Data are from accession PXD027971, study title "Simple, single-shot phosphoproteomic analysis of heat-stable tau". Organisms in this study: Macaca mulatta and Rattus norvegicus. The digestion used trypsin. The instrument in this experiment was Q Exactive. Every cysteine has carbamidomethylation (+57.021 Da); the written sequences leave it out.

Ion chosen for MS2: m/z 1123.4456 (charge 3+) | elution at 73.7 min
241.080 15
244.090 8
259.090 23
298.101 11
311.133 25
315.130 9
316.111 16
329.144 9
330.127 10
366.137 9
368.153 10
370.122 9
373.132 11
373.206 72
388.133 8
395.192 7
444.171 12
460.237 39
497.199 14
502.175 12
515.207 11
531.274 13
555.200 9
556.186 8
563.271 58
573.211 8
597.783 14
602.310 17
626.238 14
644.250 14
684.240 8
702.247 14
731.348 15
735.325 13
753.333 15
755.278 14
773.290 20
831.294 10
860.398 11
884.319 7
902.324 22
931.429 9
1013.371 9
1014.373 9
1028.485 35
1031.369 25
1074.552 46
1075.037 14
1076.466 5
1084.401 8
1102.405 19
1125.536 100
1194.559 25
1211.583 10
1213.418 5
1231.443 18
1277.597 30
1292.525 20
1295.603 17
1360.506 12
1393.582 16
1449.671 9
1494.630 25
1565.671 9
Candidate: EAQGEEEEEAEEGGEEAATTS[+79.9663]PPAEEAASPEK
Match confidence: very strong
Share of listed intensity explained: 80% | Bond coverage: 22 of 31 | Organism: Rattus norvegicus
Matched peaks:
241.08,internal-EE-H2O
244.09,internal-EGG
259.09,internal-EE
298.10,internal-GEE-H2O
311.13,b3-H2O
315.13,internal-QGE
316.11,internal-GEE
329.14,b3
330.13,internal-EEA
368.15,b4-H2O
370.12,internal-EEE-H2O
373.13,internal-EEGG
373.21,y3
388.13,internal-EEE
395.19,internal-PPAE
444.17,internal-QGEE
460.24,y4
497.20,b5-H2O
515.21,b5
531.27,y5
563.27,y11++
597.78,y12-H3PO4++
602.31,y6
626.24,b6-H2O
644.25,b6
731.35,y7
755.28,b7-H2O
773.29,b7
860.40,y8
884.32,b8-H2O
902.32,b8
931.43,y9
1013.37,b9-H2O
1014.37,b9-H2O isotope
1028.49,y10
1031.37,b9
1084.40,b10-H2O
1102.41,b10
1125.54,y11
1194.56,y12-H3PO4
1231.44,b11
1292.53,y12
1295.60,y13-H3PO4
1360.51,b12
1393.58,y13
1494.63,y14
1565.67,y15